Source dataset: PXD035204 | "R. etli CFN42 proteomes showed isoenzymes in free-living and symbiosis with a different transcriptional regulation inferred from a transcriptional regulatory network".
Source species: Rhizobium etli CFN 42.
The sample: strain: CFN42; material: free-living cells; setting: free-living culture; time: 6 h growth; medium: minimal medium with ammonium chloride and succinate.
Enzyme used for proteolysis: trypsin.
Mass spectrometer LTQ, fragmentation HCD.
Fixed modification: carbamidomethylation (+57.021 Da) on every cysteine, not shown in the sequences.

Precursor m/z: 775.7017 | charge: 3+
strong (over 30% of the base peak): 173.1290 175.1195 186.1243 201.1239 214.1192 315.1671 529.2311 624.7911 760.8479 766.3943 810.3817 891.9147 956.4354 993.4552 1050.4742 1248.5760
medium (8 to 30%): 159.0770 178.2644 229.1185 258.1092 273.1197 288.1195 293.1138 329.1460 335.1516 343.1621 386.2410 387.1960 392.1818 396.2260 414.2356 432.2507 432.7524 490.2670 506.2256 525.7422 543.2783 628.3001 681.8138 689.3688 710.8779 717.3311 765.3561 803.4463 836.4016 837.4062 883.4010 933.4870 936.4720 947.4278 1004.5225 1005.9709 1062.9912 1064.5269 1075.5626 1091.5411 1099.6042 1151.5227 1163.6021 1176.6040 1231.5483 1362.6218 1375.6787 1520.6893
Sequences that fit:
* TVNVEYVSANPTGPMHVGHCR - 99%
Modifications: only the fixed ones
Molecular formula: C98H153N31O31S2
Calculated mass: 2324.0790 Da
Mass error: +1.8 ppm
Matched intensity: 71%
Source protein: Arginine--tRNA ligase (argS, Q2K975)
Measured neutral mass: 2324.083 Da
Assignments: 175.1195 = y1+ | 335.1516 = y2+ | 529.2311 = y4+ | 628.3001 = y5+ | 765.3561 = y6+ | 993.4552 = y8+ | 1050.4742 = y9+ | 525.7422 = y9++ | 1151.5227 = y10+ | 1248.5760 = y11+ | 624.7911 = y11++ | 1362.6218 = y12+ | 681.8138 = y12++ | 717.3311 = y13++ | 1520.6893 = y14+ | 760.8479 = y14++ | 810.3817 = y15++ | 891.9147 = y16++ | 956.4354 = y17++ | 1005.9709 = y18++ | 1062.9912 = y19++ | 201.1239 = b2+ | 315.1671 = b3+ | 414.2356 = b4+ | 543.2783 = b5+ | 1231.5483 = y11-NH3+ | 883.4010 = y16-NH3++ | 947.4278 = y17-H2O++ | 396.2260 = b4-H2O+ | 173.1290 = a2+ | 386.2410 = a4+ | 159.0770 = int. SA | 186.1243 = int. VN-CO | 214.1192 = int. VN | 229.1185 = int. VE | 273.1197 = int. SAN | 293.1138 = int. EY | 343.1621 = int. NVE | 392.1818 = int. VEY | 506.2256 = int. NVEY